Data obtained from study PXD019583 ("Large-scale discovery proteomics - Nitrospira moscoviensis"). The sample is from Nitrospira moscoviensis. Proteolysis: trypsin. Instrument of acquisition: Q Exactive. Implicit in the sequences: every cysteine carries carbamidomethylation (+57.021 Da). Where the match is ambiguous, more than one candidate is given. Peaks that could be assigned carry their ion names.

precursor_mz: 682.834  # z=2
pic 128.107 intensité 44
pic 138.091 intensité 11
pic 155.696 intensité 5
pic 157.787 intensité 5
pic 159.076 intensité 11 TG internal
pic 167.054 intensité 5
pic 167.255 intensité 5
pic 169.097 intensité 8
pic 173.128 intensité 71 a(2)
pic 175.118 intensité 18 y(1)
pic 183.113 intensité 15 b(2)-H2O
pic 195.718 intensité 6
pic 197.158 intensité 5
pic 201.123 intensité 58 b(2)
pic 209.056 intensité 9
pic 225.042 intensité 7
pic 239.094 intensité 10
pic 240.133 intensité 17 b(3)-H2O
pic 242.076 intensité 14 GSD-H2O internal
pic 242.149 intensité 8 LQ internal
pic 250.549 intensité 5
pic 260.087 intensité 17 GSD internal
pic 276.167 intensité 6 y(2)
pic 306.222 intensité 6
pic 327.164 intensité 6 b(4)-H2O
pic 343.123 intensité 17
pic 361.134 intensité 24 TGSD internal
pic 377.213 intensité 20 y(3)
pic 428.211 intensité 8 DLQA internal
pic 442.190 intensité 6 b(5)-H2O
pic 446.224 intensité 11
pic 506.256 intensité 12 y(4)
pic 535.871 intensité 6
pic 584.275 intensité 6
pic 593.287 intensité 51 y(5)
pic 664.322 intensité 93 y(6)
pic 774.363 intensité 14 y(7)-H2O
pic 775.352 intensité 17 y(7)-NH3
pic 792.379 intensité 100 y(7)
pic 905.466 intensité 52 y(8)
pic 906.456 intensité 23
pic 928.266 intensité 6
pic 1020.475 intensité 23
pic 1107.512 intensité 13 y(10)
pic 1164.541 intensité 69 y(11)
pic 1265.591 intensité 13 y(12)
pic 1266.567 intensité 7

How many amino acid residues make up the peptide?
The peptide is 13 residues long.

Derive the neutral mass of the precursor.
By the relation M = (m/z − 1.00728) × 2, M is 1363.653 Da.

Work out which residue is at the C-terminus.
The residue is arginine (R).

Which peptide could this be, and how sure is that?
VTGSDLQASETTR, probability 0.99

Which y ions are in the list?
y1, y2, y3, y4, y5, y6, y7, y8, y10, y11 and y12.

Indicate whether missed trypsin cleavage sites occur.
Count: 0.

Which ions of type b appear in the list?
b2.